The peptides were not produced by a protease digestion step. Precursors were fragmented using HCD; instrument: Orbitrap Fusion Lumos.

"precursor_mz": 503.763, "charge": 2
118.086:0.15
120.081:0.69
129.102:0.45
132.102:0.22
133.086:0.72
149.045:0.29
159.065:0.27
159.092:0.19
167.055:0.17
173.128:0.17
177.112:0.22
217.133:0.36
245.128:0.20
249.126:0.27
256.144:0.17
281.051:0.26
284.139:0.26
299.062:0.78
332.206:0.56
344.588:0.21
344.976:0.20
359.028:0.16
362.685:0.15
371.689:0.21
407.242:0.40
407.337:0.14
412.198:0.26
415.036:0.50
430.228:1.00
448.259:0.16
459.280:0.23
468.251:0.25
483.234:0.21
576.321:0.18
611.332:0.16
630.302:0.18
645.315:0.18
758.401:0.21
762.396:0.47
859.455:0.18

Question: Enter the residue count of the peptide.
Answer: The peptide has 8 residues.

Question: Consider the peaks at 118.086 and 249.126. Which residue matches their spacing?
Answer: With a residue mass of 131.040, methionine (M) matches the gap of 131.040.

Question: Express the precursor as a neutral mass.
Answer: 1005.511 Da = 2 × (m/z − 1.00728).

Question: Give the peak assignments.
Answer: {"118.086": "y_1", "249.126": "y_2", "448.259": "y_4", "576.321": "y_5", "762.396": "y_6", "859.455": "y_7", "430.228": "y_7²⁺", "245.128": "b_2", "630.302": "b_5", "758.401": "b_6", "217.133": "a_2", "412.198": "PWQ internal", "483.234": "PWQA internal", "611.332": "PWQAK internal", "120.081": "immonium F", "159.092": "immonium W"}

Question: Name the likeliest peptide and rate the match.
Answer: FPWQAKMV (confidence 0.99)

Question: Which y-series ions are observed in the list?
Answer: y1, y2, y4, y5, y6 and y7.